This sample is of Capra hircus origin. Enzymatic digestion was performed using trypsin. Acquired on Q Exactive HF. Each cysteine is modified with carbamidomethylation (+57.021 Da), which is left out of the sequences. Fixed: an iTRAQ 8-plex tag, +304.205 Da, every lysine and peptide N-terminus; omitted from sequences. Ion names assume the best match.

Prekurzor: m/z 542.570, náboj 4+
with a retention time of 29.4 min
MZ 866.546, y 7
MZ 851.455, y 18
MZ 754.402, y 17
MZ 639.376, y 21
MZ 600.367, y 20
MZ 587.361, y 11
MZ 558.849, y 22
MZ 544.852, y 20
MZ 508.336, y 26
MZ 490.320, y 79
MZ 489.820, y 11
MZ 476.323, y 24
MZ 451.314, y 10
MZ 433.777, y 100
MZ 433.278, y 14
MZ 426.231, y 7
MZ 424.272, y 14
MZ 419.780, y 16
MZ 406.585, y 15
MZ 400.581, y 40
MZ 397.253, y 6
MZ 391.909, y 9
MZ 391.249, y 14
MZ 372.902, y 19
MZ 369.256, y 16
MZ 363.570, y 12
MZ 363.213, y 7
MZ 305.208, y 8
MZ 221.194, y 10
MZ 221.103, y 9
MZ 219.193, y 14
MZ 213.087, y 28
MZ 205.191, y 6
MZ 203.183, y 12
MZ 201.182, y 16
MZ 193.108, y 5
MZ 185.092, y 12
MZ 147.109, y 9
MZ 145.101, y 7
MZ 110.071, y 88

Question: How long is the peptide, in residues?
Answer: A total of 11 residues.

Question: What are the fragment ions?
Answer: 451.314 = y1, 508.336 = y2, 639.376 = y3, 754.402 = y4, 851.455 = y5, 426.231 = y5++, 369.256 = b1++, 866.546 = b2, 433.777 = b2++, 490.320 = b3++, 558.849 = b4++, 372.902 = b4+++, 406.585 = b5+++, 600.367 = b5-H2O++, 185.092 = int. PD-CO, 213.087 = int. PD, 110.071 = imm. H, 305.208 = tag ion

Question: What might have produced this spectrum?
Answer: KEIHTVPDMGK, confident, 99%

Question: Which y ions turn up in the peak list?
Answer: y1, y2, y3, y4 and y5.